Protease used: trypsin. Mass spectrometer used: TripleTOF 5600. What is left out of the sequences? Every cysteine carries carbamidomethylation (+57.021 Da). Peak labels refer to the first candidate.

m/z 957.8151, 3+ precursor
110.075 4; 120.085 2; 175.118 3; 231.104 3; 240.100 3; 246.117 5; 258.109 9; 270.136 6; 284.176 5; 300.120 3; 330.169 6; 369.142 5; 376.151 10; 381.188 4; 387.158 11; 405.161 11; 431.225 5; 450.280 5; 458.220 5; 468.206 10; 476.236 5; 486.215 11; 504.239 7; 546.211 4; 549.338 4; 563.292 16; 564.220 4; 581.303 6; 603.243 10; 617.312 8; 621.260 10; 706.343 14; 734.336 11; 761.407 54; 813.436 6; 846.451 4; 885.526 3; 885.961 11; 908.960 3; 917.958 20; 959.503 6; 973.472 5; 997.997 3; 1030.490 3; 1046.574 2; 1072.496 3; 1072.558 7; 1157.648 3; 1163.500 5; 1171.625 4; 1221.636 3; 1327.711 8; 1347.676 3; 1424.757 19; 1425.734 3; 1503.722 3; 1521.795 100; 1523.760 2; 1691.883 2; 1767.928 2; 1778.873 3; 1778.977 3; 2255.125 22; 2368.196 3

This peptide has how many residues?
Its length is 26 residues.

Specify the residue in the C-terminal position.
R, arginine.

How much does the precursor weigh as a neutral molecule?
2870.423 Da [(m/z − 1.00728) × 3].

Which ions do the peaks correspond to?
175.118 y1, 563.292 y4, 813.436 y6, 973.472 y7, 1171.625 y9, 1327.711 y11, 1424.757 y12, 1521.795 y13, 761.407 y13 2+, 1691.883 y15, 846.451 y15 2+, 997.997 y18 2+, 2255.125 y20, 2368.196 y21, 405.161 b4, 504.239 b5, 617.312 b6, 258.109 b3-H2O, 387.158 b4-H2O, 486.215 b5-H2O, 476.236 a5, 376.151 int. PYD, 549.338 int. PPGVVV

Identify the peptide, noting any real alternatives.
SSTEVLPYDTSGIPPGVVVCHLPQYR, 99%

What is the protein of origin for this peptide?
F-box only protein 50 (A0A8C1UD15), residues 85 to 110 (shared; other genes: 1).